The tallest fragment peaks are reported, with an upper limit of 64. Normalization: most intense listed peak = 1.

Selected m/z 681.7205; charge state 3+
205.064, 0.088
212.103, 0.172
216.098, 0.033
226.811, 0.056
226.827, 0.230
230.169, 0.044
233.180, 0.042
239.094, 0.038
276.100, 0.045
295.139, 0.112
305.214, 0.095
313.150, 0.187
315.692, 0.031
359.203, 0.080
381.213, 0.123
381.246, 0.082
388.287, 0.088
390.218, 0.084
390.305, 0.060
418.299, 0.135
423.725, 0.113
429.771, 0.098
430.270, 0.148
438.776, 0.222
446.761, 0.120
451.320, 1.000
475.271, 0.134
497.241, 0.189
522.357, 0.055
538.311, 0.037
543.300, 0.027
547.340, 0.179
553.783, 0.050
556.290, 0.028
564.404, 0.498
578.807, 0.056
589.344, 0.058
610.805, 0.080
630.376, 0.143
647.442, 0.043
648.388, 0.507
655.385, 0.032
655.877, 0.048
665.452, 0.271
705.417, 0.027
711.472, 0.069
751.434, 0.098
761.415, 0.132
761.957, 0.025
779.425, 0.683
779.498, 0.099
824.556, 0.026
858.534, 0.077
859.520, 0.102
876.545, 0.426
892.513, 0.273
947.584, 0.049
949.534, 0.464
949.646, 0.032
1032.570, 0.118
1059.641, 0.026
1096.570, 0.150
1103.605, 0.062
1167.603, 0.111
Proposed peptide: (+304.21)-IETMLGM(+15.99)APNTLK(+304.21)
Match probability: 0.99
Formula: C77[13C]14H157N17[15N]4O26S2
Monoisotopic mass: 2042.1401 Da
Error: -0.2 ppm
Intensity explained: 76%
Fragment assignments: 451.32 = y1, 564.40 = y2, 665.45 = y3, 779.50 = y4, 876.55 = y5, 438.78 = y5 2+, 947.58 = y6, 418.30 = b1, 547.34 = b2, 648.39 = b3, 779.43 = b4, 892.51 = b5, 949.53 = b6, 1096.57 = b7, 1167.60 = b8, 647.44 = y3-H2O, 381.25 = y4-H2O 2+, 858.53 = y5-H2O, 859.52 = y5-NH3, 429.77 = y5-H2O 2+, 630.38 = b3-H2O, 761.42 = b4-H2O, 1032.57 = b7-CH4SO, 1103.61 = b8-CH4SO, 390.31 = a1, 751.43 = a4, 205.06 = internal GM(+15.99), 212.10 = internal PN, 216.10 = internal NT, 276.10 = internal GM(+15.99)A, 295.14 = internal PNT-H2O, 313.15 = internal PNT, 305.21 = tag ion

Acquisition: Protease for the digest: trypsin. MS/MS acquired on Orbitrap Fusion Lumos.